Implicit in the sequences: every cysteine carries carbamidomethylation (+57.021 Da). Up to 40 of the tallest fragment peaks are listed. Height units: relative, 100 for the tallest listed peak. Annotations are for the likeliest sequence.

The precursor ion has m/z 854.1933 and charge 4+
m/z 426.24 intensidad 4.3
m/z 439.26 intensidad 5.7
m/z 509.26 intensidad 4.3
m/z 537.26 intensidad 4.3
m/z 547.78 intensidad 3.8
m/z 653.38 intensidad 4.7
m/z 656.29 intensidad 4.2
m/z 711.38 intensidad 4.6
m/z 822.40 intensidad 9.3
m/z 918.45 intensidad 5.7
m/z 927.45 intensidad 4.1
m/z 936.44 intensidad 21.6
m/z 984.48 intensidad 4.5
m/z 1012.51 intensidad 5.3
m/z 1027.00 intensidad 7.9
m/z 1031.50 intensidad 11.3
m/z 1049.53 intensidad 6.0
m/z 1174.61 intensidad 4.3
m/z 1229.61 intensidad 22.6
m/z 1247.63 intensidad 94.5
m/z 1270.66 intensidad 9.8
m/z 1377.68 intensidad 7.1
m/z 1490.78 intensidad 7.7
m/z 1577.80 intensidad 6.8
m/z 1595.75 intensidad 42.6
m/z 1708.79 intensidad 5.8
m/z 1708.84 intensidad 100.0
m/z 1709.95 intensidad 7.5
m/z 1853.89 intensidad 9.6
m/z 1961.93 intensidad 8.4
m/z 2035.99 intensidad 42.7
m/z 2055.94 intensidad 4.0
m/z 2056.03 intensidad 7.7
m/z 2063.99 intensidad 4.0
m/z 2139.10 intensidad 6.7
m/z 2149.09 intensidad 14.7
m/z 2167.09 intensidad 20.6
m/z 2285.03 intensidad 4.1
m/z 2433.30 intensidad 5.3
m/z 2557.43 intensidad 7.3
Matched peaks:
ion	m/z
y_7	822.40
y_8	936.44
y_9	1049.53
y_11	1247.63
b_17	1853.89
b_17++	927.45
b_20	2167.09
y_11-H2O	1229.61
b_12-H2O++	656.29
b_19-H2O	2035.99
b_20-H2O	2149.09
a_20	2139.10
int(PTLN)	426.24
Candidates, best first:
1. EQLKNAEETGDNAKPVEISLPTLNGEVENFK 60%

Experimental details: Organism: Chryseobacterium nematophagum. Experimental condition: material: culture supernatant (secreted proteins); genotype: wild type; time: overnight culture; extract: TCA precipitation. For digestion, trypsin was used. The measurements were made on timsTOF HT.